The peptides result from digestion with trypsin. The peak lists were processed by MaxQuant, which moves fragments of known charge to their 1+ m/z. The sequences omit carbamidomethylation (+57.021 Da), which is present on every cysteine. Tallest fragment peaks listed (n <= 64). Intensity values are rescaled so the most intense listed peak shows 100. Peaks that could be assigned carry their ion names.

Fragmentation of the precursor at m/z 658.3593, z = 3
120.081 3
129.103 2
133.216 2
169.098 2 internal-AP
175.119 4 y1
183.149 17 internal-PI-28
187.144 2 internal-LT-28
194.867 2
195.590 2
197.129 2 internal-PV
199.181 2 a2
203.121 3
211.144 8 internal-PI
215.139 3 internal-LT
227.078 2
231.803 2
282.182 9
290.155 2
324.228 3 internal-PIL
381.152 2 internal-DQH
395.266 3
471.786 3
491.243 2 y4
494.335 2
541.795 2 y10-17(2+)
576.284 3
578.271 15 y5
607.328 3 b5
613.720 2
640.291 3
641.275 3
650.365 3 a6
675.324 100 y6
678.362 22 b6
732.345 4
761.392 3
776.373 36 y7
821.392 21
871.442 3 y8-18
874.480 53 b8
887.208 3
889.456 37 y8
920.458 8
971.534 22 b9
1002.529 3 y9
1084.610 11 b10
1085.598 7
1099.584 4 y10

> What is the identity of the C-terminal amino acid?
Arginine [R].

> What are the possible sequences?
LLDQHAPVPILTPSGQMR
Conf.: almost certain, 99%

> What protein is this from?
Transporter (LOC113508023, A0A7E5X284, Trichoplusia ni), residues 32 to 49.

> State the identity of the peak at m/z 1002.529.
mz=1002.529; ion=y9; description=the last 9 residues (ILTPSGQMR), charge 1+